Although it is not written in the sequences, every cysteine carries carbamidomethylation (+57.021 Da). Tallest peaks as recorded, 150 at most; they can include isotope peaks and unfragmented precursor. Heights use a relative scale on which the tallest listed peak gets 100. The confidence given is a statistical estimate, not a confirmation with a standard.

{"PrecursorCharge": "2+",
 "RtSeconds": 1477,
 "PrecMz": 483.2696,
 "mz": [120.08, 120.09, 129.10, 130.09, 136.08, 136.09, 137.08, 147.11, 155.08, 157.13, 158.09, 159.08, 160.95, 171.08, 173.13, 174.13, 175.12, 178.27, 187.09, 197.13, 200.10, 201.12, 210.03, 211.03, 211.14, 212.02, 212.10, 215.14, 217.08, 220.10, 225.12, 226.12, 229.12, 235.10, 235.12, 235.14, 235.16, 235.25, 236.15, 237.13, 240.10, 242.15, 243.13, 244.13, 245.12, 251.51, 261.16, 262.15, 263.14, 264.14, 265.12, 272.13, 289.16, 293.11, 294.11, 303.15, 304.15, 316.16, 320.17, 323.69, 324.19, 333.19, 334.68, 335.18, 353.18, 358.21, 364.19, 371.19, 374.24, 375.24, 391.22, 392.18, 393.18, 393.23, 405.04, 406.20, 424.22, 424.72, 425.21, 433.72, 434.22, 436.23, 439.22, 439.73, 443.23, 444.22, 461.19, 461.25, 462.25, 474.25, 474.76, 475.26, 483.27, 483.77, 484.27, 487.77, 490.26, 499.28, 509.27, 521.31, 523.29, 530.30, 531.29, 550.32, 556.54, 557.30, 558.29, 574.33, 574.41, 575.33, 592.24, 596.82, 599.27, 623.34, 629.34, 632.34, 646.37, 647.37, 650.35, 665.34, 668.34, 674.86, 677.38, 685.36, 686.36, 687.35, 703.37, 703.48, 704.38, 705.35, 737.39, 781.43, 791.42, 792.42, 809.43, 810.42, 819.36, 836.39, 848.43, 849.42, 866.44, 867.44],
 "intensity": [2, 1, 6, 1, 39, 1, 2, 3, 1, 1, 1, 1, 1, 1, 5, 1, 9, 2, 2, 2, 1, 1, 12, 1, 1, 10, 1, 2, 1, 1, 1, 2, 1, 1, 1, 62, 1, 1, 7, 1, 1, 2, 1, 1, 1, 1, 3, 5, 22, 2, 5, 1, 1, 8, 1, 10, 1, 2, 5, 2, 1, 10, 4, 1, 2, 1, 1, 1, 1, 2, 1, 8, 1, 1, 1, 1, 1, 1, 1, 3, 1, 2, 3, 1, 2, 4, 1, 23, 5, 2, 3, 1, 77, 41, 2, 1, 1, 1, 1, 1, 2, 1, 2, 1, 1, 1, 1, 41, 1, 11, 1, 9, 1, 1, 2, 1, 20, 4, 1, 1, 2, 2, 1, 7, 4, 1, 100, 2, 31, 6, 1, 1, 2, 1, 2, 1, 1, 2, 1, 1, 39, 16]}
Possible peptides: {"YRPLFNR": "medium"}
Measured neutral mass: 964.525 Da
Fragment ions: 120.08 = imm F, 136.08 = imm Y, 137.08 = imm Y 13C, 158.09 = y1-NH3, 175.12 = y1, 272.13 = y2-NH3, 289.16 = y2, 303.15 = b2-NH3, 304.15 = b2-NH3 13C, 320.17 = b2, 323.69 = y5^2, 324.19 = y5^2 13C, 436.23 = y3, 474.76 = prec-NH3^2, 475.26 = prec-NH3^2 13C, 483.27 = prec^2, 483.77 = prec^2 13C, 484.27 = prec^2 13C2, 530.30 = b4, 629.34 = y5-NH3, 646.37 = y5, 647.37 = y5 13C, 677.38 = b5, 791.42 = b6, 792.42 = b6 13C
Probable co-eluting peptide: VYELQASR, 2+, precursor 483.25. Ions: 262.15 = y2, 263.14 = b2, 333.19 = y3, 392.18 = b3, 461.25 = y4, 574.33 = y5, 703.37 = y6, 866.44 = y7

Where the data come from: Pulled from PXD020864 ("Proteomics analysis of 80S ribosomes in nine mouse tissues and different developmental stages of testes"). Material from Mus musculus was analysed. Conditions of this sample: material: testis; time: adult; extract: 80S ribosome (monosome) proteins. Protein digestion was performed with trypsin. The instrument in this experiment was Orbitrap Fusion Lumos; ions were fragmented by HCD.